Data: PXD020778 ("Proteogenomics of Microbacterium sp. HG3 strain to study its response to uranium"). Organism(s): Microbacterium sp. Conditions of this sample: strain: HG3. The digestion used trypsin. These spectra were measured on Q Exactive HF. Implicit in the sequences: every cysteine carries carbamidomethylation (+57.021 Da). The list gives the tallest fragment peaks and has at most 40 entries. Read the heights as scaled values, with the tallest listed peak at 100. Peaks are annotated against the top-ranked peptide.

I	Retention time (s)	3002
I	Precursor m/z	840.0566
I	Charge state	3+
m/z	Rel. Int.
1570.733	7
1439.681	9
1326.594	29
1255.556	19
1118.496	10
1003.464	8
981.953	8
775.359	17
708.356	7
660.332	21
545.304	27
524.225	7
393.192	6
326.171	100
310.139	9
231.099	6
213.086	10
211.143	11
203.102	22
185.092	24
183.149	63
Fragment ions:
y5: 545.304
y6 +D: 660.332
y7 +D: 775.359
y9 +DL: 1003.464
y10 +D: 1118.496
y11 +H: 1255.556
y12 +A: 1326.594
y13 +I: 1439.681
y18^2: 981.953
b2 +ET: 231.099
b2-H2O: 213.086
b3-H2O: 310.139
a2: 203.102
PI-CO internal: 183.149
PI internal: 211.143
PID internal: 326.171
What it could be:
1. ETPIDPGTHMIAHDDLDDATTPR 99%
Mods: none
Molecular formula: C105H164N30O40S
Calculated monoisotopic mass: 2517.1442 Da
Intensity explained: 88%
Backbone bonds with an ion: 10 of 22
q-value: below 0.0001
Residues the ladder does not order: E1-T2, P3-D5, P6-M10, D15-L16, A19-R23